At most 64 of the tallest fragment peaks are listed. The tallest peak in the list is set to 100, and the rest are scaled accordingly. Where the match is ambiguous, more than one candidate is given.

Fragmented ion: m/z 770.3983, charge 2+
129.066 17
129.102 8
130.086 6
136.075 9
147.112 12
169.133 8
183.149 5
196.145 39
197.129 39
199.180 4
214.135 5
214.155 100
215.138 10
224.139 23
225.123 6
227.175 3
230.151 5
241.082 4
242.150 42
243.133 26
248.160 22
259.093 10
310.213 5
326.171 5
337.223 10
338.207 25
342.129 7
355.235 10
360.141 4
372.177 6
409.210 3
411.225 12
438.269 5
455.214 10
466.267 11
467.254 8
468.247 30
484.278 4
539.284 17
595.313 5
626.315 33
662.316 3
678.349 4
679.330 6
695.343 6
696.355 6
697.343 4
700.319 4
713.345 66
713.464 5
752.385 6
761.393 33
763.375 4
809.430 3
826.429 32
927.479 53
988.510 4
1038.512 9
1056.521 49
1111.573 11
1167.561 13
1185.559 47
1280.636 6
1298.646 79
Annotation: 129.066 [internal AG], 129.102 [y1-H2O], 130.086 [y1-NH3], 136.075 [imm Y], 147.112 [y1], 197.129 [internal TL-H2O], 199.180 [internal IL-CO], 214.155 [a2], 215.138 [internal TL], 224.139 [b2-H2O], 225.123 [b2-NH3], 227.175 [internal IL], 230.151 [y2-H2O], 241.082 [internal EE-H2O], 242.150 [b2], 243.133 [internal LE], 248.160 [y2], 259.093 [internal EE], 337.223 [b3-H2O], 338.207 [b3-NH3], 342.129 [internal EET-H2O], 355.235 [b3], 360.141 [internal EET], 372.177 [internal LEE], 411.225 [y3], 466.267 [b4-H2O], 467.254 [b4-NH3], 468.247 [y4], 484.278 [b4], 539.284 [y5], 595.313 [b5-H2O], 626.315 [y6], 695.343 [y7-H2O], 696.355 [b6-H2O], 697.343 [b6-NH3], 713.345 [y7], 761.393 [prec-H2O^2+], 826.429 [y8], 927.479 [y9], 1038.512 [y10-H2O], 1056.521 [y10], 1111.573 [b11-H2O], 1167.561 [y11-H2O], 1185.559 [y11], 1280.636 [y12-H2O], 1298.646 [y12]
Leading candidate: QILEETLSSAGYTK
Match confidence: 0.99
Molecular formula: C67H110N16O25
Calculated monoisotopic mass: 1538.7828 Da
Precursor neutral mass: 1538.782 Da
Order not fixed by the main ion series: Q1-I2

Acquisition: Digestion enzyme: trypsin. The spectra come from Q Exactive HF, and fragmentation was by HCD.